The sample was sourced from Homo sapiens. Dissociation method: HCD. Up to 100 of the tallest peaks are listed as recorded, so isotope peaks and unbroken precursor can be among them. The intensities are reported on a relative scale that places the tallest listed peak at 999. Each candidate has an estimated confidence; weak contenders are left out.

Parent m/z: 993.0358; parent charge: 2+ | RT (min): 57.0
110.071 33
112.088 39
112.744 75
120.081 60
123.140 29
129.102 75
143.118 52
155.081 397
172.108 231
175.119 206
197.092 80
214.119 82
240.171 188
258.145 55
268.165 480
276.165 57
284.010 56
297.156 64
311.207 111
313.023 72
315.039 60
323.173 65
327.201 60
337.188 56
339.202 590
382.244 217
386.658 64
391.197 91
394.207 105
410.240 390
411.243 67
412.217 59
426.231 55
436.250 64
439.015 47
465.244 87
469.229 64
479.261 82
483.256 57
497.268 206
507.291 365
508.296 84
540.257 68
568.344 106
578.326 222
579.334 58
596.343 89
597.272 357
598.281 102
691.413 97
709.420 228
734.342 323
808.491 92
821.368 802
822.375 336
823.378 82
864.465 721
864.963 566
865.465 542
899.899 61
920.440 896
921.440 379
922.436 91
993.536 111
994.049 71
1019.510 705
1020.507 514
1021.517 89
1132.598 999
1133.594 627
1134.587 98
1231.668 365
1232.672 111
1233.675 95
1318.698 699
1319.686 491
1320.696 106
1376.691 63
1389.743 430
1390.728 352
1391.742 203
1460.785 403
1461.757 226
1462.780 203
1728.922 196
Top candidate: SGIPGLAASVLVVSHGAYMR (prob. 0.99)
PTMs: none | Mass error: +0.3 ppm | Intensity explained: 73% | Bonds covered: 15 of 19 | From protein: Fructose-2,6-bisphosphatase TIGAR (TIGAR, Q9NQ88) | Taxon: Homo sapiens | Precursor neutral mass: 1984.057 Da
Annotated peaks:
- 175.119: y_1
- 469.229: y_3
- 540.257: y_4
- 597.272: y_5
- 734.342: y_6
- 821.368: y_7
- 920.440: y_8
- 1019.510: y_9
- 1132.598: y_10
- 1231.668: y_11
- 1318.698: y_12
- 1389.743: y_13
- 1460.785: y_14
- 864.465: y_17²⁺
- 258.145: b_3
- 412.217: b_5
- 596.343: b_7
- 337.188: b_4-H2O
- 394.207: b_5-H2O
- 507.291: b_6-H2O
- 578.326: b_7-H2O
- 568.344: a_7
- 155.081: internal-PG
- 268.165: internal-GIP
- 339.202: internal-PGLA
- 410.240: internal-PGLAA
- 110.071: imm(H)
- 112.088: imm(R-NH3)
- 411.243: internal-PGLAA 13C
- 508.296: b_6-H2O 13C
- 579.334: b_7-H2O 13C
- 598.281: y_5 13C
- 822.375: y_7 13C
- 823.378: y_7 13C2
- 864.963: y_17²⁺ 13C
- 865.465: y_17²⁺ 13C2
- 921.440: y_8 13C
- 922.436: y_8 13C2
- 1020.507: y_9 13C
- 1021.517: y_9 13C2
- 1133.594: y_10 13C
- 1232.672: y_11 13C
- 1233.675: y_11 13C2